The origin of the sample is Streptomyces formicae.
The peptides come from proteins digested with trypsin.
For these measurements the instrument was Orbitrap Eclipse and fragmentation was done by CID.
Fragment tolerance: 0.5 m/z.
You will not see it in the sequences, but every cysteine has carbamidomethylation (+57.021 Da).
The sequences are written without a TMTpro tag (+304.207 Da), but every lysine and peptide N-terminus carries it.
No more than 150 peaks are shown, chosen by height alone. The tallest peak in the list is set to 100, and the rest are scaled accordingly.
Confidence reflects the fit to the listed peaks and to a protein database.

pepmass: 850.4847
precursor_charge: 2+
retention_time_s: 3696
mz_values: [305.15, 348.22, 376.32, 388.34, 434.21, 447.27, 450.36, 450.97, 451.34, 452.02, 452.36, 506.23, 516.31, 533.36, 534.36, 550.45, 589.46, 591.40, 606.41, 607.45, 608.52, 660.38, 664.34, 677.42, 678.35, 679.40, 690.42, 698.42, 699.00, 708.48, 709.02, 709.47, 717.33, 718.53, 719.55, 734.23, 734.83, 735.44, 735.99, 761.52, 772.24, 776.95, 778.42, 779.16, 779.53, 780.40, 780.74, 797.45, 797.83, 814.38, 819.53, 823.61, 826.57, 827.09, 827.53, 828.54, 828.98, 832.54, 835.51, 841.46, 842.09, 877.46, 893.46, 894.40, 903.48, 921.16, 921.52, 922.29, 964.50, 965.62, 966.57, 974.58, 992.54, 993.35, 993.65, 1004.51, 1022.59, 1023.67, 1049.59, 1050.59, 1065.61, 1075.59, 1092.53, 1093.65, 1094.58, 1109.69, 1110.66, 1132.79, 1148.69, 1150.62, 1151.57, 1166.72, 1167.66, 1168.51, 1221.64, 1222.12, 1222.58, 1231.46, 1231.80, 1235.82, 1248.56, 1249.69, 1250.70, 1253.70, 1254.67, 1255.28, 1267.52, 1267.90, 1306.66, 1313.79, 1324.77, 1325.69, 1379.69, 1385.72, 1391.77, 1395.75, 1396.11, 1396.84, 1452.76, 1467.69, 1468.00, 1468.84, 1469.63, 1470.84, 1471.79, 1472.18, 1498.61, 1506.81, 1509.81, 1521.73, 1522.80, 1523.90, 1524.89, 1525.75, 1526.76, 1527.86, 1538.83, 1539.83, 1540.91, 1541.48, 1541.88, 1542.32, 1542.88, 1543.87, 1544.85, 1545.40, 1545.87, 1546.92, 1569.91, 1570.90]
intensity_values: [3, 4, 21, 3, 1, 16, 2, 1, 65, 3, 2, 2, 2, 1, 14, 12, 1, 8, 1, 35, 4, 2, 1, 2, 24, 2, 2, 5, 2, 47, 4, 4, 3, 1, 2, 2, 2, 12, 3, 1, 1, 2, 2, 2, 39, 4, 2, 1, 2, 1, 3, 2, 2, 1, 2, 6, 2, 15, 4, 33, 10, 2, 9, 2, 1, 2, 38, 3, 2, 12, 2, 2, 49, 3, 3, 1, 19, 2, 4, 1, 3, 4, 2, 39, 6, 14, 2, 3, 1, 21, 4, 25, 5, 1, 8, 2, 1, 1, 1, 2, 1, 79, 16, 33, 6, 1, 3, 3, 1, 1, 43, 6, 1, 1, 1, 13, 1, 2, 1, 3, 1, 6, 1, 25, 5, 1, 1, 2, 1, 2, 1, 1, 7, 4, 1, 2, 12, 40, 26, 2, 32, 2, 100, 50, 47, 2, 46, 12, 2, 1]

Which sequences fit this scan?
AASGSGWATGVK
Conf.: very high

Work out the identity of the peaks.
348.22  a1
376.32  b1
447.27  b2
451.34  y1
516.31  b3-H2O
534.36  b3
550.45  y2
591.40  b4
607.45  y3
608.52  y3 isotope
660.38  b5-H2O
678.35  b5
679.40  b5 isotope
708.48  y4
717.33  b6-H2O
735.44  b6
779.53  y5
780.40  y5 isotope
841.46  precursor-H2O++
893.46  a7
921.52  b7
965.62  y6
966.57  y6 isotope
992.54  b8
993.35  b8 isotope
1022.59  y7
1023.67  y7 isotope
1065.61  a9
1075.59  b9-H2O
1093.65  b9
1094.58  b9 isotope
1109.69  y8
1110.66  y8 isotope
1150.62  b10
1151.57  b10 isotope
1166.72  y9
1167.66  y9 isotope
1221.64  a11
1249.69  b11
1250.70  b11 isotope
1253.70  y10
1254.67  y10 isotope
1324.77  y11
1325.69  y11 isotope

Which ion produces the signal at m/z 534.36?
At m/z 534.36: b3, corresponding to the first 3 residues (AAS), charge 1+.

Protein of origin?
Alkaline phosphatase (KY5_4199c, A0A291QCJ4), residues 110 to 121.

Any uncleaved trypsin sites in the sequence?
No missed cleavages.

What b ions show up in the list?
b1, b2, b3, b4, b5, b6, b7, b8, b9, b10 and b11.